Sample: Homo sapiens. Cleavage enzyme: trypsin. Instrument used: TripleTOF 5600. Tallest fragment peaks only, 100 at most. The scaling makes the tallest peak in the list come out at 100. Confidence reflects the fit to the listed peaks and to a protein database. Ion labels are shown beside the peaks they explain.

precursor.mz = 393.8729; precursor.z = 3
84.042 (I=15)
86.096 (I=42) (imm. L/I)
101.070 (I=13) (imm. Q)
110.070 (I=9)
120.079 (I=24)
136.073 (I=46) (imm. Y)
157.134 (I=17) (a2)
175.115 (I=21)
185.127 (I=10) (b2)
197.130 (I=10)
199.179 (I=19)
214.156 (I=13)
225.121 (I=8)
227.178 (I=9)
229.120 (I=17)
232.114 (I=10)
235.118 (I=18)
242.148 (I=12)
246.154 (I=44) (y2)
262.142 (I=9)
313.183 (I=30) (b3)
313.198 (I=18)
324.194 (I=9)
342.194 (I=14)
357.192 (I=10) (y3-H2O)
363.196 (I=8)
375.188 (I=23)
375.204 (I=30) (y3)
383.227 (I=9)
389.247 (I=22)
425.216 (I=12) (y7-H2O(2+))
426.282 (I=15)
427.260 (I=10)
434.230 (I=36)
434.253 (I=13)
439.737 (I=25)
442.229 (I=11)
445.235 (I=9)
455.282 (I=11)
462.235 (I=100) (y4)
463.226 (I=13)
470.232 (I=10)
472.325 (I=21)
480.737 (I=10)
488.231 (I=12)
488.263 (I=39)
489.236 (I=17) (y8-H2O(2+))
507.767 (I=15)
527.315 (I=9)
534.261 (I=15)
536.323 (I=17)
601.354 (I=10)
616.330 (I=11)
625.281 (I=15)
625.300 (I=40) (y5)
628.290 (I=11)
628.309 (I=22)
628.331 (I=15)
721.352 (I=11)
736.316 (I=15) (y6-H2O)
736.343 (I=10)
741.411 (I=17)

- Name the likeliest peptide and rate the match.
  AIQLEYSEAR - near certain

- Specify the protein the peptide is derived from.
  26S proteasome non-ATPase regulatory subunit 3 (PSMD3, O43242), residues 297 to 306.